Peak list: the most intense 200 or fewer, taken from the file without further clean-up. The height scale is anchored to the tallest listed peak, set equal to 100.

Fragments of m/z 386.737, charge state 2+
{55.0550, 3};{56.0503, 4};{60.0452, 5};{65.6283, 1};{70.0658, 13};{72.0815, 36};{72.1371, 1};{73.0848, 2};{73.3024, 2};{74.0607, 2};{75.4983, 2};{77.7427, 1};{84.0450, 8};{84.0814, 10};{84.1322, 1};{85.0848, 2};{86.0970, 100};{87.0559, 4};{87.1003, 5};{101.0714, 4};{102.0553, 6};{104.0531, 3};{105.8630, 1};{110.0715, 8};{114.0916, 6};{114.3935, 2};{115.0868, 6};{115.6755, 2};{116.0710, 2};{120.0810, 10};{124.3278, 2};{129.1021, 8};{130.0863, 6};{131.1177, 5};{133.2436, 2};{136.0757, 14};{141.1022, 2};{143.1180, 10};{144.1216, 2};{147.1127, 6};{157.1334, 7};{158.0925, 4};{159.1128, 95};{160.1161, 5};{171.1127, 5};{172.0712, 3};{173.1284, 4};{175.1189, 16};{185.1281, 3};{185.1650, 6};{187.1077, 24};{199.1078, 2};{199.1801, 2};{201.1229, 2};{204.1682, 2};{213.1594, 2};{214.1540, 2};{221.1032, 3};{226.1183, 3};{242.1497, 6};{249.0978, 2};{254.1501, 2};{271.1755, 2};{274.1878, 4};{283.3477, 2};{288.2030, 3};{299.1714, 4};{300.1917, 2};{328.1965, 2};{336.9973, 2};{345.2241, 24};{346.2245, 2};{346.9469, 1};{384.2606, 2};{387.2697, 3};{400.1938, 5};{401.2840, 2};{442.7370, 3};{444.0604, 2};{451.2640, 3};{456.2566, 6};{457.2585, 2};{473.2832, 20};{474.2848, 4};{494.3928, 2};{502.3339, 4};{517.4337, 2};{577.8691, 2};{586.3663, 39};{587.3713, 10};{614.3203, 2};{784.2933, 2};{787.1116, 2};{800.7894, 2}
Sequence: SVLQGIR (prob. 98%)
Mods: none; Matched intensity: 68%; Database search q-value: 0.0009; Protein: Proline dehydrogenase (PRODH2, E6ZH40); Protein's organism: Dicentrarchus labrax; Neutral mass: 771.459 Da; Stretches of unproven order: S1-V2
Peaks accounted for: imm. L/I (86.0970) | a2+ (159.1128) | y5+ (586.3663) | imm. V (72.0815) | b2+ (187.1077) | y3+ (345.2241) | y4+ (473.2832) | y1+ (175.1189) | y5+ M+1 (587.3713) | internal-GI-CO (143.1180) | imm. Q-NH3 (84.0450) | internal-LQ (242.1497) | y4-NH3+ (456.2566) | internal-VL-CO (185.1650) | imm. L/I M+1 (87.1003) | a1+ (60.0452) | a2+ M+1 (160.1161) | internal-GI (171.1127) | y4+ M+1 (474.2848) | imm. Q (101.0714) | y1-NH3+ (158.0925) | internal-LQG (299.1714) | y2+ (288.2030) | y3-NH3+ (328.1965) | internal-GI-CO M+1 (144.1216) | imm. V M+1 (73.0848) | y4-NH3+ M+1 (457.2585) | y3+ M+1 (346.2245) | internal-VL (213.1594) | b3+ (300.1917) | internal-LQ-CO (214.1540) | y2-NH3+ (271.1755)

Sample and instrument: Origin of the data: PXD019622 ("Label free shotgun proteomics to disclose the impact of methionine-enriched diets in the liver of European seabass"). The biological source of the sample is Dicentrarchus labrax. Conditions of this sample: material: liver; time: 85 days of feeding. Digestion was done with trypsin. The measurements were made on Q Exactive.